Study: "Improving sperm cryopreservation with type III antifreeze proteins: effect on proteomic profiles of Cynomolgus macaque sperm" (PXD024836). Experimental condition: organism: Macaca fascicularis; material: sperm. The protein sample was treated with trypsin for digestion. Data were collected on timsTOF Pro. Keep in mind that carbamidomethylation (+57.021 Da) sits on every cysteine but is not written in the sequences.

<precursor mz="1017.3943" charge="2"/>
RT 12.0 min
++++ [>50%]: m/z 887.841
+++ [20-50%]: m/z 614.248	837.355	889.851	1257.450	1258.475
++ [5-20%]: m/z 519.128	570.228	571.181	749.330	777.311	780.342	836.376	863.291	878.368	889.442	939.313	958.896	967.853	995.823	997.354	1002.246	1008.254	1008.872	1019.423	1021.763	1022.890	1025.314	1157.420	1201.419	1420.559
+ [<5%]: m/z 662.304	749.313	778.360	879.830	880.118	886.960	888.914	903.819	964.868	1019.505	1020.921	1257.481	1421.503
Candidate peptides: {"VCPQEYTCCSSETEQR": "99%"}
Molecular formula: C79H124N24O33S3; Monoisotopic mass: 2032.7925 Da; Error: -9.1 ppm; Bonds covered: 8 of 15; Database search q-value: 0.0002; Residues the ladder does not order: P3-E5, E12-R16
Fragment matches:
  614.248 b5
  662.304 y5
  749.330 y6
  777.311 b6
  836.376 y7
  878.368 b7
  887.841 y14²⁺
  967.853 y15²⁺
  1008.872 p-NH3²⁺
  1257.481 y10
  1420.559 y11